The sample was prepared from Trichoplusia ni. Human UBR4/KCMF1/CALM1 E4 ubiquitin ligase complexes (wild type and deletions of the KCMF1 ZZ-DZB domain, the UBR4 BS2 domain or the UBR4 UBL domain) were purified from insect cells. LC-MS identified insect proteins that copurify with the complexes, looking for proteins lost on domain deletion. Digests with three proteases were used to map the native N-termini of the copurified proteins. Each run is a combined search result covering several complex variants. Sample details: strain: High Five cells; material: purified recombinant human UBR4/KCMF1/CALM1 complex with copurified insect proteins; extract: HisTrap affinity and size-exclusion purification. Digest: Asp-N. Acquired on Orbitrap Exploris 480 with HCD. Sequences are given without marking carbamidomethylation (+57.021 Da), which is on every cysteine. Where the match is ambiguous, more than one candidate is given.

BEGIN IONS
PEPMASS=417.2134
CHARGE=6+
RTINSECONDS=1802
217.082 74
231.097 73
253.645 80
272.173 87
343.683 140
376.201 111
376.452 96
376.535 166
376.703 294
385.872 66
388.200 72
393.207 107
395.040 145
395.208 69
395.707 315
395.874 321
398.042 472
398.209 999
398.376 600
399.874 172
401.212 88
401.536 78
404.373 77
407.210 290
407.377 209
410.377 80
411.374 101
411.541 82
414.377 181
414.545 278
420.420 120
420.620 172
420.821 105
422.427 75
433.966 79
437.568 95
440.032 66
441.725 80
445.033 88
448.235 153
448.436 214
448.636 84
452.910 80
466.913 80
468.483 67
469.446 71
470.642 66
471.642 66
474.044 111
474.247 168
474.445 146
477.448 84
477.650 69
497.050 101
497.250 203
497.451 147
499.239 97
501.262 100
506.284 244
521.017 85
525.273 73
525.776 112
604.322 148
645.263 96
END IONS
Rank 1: DERPLRDDSSLSRREERPRE (confidence 0.90)
Molecular formula: C99H168N38O38; Calculated monoisotopic mass: 2497.2382 Da; Error: -0.6 ppm; Bond coverage: 6 of 19; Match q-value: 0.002; Taxon: Trichoplusia ni; Precursor neutral mass: 2497.237 Da; Stretches of unproven order: E2-D7, S9-S12, R13-E15, E16-R17, P18-E20
Explained peaks: 401.212 y3 | 343.683 y5²⁺ | 376.535 y8³⁺ | 501.262 y12³⁺ | 398.042 y19⁶⁺ | 441.725 b7²⁺ | 499.239 b8²⁺ | 217.082 a2 | 414.377 precursor-NH3⁶⁺ | 398.209 y19⁶⁺ iso1 | 398.376 y19⁶⁺ iso2 | 414.545 precursor-NH3⁶⁺ iso1